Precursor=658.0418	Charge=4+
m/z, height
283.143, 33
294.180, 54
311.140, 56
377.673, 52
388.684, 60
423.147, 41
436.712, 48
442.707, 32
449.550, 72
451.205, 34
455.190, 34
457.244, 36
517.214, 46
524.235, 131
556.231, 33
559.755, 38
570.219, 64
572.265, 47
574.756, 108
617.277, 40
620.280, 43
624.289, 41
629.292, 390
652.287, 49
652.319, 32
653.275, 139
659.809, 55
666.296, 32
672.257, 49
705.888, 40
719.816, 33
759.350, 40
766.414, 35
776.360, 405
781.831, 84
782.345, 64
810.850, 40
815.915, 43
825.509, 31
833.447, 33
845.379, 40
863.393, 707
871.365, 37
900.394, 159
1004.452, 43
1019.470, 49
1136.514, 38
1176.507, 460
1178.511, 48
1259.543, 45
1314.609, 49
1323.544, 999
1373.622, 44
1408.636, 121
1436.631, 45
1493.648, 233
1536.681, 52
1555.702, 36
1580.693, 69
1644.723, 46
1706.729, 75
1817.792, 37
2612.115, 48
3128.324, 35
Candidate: DVYHHTFFEM[+15.9949]LGSWSFGDYFK
Chance of being right: 99%
Modifications: oxidation on M10
Monoisotopic mass: 2628.1420 Da
Precursor mass error: -1.5 ppm
Share of listed intensity explained: 72%
Backbone bonds with an ion: 14 of 20
Protein match: Alanine--tRNA ligase, cytoplasmic (Aars1, Q8BGQ7)
Protein's organism: Mus musculus
Measured neutral mass: 2628.138 Da
Order taken from the database: D1-H5, T6-F7, F20-K21
Identified fragments: 283.143 (internal-YF-28); 294.180 (y2); 311.140 (internal-YF); 388.684 (y6^2); 457.244 (y3); 524.235 (b8^2); 559.755 (y9-18^2); 572.265 (y4); 624.289 (a5); 629.292 (y5); 652.287 (b5); 653.275 (b10-18^2); 776.360 (y6); 781.831 (b13-18^2); 845.379 (y7-18); 863.393 (y7); 900.394 (b7); 1136.514 (y9); 1176.507 (b9); 1259.543 (b10-64); 1323.544 (b10); 1408.636 (a11); 1436.631 (b11); 1493.648 (b12); 1580.693 (b13)

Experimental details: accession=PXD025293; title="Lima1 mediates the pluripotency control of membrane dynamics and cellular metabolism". Source organism: Mus musculus. Recorded for this sample: treatment: proximity-dependent biotinylation of Lima1 interactors; extract: anti-biotin antibody enrichment of biotinylated peptides. The protease here was trypsin. Acquisition was done on timsTOF Pro. Note that fragments of known charge are reported as if singly charged.